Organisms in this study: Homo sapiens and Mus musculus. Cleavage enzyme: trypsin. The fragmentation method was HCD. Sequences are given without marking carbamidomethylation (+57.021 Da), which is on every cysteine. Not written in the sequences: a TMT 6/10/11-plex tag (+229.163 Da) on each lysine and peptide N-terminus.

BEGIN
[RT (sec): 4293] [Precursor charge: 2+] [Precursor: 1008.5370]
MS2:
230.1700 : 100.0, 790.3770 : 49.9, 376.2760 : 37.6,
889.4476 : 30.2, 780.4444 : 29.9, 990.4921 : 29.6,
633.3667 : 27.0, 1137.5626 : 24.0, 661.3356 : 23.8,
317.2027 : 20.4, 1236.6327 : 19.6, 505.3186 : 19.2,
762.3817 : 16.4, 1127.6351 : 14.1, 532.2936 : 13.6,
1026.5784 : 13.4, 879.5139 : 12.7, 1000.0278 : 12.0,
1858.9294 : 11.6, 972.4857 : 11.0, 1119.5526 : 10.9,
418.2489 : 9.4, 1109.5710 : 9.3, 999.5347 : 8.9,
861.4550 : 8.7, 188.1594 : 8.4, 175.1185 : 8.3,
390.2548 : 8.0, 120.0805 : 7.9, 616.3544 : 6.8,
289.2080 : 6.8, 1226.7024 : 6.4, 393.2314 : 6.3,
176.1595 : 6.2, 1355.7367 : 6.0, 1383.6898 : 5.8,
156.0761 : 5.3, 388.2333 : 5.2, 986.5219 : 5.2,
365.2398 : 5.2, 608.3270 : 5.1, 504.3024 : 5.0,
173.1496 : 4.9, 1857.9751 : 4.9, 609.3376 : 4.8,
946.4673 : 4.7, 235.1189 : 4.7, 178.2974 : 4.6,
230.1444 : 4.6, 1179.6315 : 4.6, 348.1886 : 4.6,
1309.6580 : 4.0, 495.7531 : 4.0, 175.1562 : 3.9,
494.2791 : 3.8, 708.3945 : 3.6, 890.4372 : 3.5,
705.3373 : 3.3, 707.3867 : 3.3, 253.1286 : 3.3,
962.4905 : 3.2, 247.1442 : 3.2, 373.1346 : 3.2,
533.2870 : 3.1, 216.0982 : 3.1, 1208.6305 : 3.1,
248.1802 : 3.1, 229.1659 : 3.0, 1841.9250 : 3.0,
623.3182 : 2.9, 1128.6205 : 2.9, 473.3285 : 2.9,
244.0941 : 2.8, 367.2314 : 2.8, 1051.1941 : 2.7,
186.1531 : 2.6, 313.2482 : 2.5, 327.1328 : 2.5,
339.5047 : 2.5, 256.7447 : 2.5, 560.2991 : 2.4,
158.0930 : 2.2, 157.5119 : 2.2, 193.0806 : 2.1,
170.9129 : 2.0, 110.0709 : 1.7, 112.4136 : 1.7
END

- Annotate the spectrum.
  376.28 → y1 +K
505.32 → y2 +E
780.44 → y4 +FQ
879.51 → y5 +V
1026.58 → y6 +F
1127.64 → y7 +T
1226.70 → y8 +V
1355.74 → y9 +E
317.20 → b1 +S
418.25 → b2 +T
532.29 → b3 +N
661.34 → b4 +E
790.38 → b5 +E
889.45 → b6 +V
990.49 → b7 +T
1137.56 → b8 +F
1236.63 → b9 +V
1383.69 → b10 +F
616.35 → y3-NH3
972.49 → b7-H2O
1119.55 → b8-H2O
289.21 → a1
390.25 → a2
504.30 → a3
762.38 → a5
861.46 → a6
1109.57 → a8
1208.63 → a9
999.53 → parent-H2O++
1000.03 → parent-NH3++
216.10 → int. TN
244.09 → int. NE
247.14 → int. FV
373.13 → int. NEE
120.08 → immonium F
230.17 → intact tag

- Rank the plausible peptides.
  - STNEEVTFVFQEK, probability 99%

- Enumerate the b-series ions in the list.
  b1, b2, b3, b4, b5, b6, b7, b8, b9 and b10.